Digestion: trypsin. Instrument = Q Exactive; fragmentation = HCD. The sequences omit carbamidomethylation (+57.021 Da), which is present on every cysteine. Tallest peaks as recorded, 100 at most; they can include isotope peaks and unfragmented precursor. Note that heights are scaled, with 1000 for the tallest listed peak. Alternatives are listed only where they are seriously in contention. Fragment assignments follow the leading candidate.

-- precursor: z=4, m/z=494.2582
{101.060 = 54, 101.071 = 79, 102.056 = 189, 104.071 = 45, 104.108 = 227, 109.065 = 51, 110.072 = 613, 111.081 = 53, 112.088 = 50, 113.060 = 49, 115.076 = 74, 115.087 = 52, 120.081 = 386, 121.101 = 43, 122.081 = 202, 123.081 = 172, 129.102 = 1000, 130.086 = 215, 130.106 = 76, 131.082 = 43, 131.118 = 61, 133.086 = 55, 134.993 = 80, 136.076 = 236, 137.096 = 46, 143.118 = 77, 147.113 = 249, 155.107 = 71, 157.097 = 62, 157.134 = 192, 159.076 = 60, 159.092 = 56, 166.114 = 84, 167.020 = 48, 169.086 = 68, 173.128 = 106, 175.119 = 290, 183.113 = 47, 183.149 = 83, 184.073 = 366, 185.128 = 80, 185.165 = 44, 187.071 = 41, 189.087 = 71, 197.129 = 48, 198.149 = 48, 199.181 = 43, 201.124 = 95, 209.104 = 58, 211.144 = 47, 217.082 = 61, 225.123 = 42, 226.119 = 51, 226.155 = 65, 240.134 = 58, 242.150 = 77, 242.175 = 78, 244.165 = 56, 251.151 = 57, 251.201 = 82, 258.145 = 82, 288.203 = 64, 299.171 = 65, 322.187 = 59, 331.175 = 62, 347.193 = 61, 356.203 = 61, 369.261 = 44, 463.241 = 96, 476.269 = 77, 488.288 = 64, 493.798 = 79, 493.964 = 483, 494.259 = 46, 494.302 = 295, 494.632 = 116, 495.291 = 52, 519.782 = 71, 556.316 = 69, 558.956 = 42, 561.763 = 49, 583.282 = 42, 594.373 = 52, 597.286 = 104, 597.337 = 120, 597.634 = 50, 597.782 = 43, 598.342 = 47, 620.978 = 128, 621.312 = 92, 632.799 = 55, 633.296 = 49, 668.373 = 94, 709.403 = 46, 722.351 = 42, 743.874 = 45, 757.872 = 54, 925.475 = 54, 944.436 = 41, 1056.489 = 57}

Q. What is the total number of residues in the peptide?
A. The peptide has 17 residues.

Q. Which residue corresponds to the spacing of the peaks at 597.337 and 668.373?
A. They sit 71.036 apart, and that matches alanine (A) (residue mass 71.037).

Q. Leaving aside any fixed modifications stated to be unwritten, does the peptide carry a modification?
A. No, none.

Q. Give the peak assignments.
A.
Imm-Q	101.071
Imm-E	102.056
Imm-H	110.072
Imm-R-NH3	112.088
y1-H2O	129.102
y1-NH3	130.086
y1-H2O isotope	130.106
y1	147.113
a2	157.134
b2	185.128
y2-H2O	258.145
y5++	299.171
internal HAL	322.187
y3	347.193
parent++++	494.259
y14+++	558.956
y5	597.337
y5 isotope	598.342
y16+++	620.978
y16+++ isotope	621.312
y6	668.373

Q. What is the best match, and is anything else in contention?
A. LADEVRVEQEHALHAEK
Est. probability: 99%

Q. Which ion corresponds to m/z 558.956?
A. The ion at m/z 558.956 is y14+++, corresponding to the last 14 residues (EVRVEQEHALHAEK), charge 3+.

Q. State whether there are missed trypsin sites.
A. missed=1; after R6.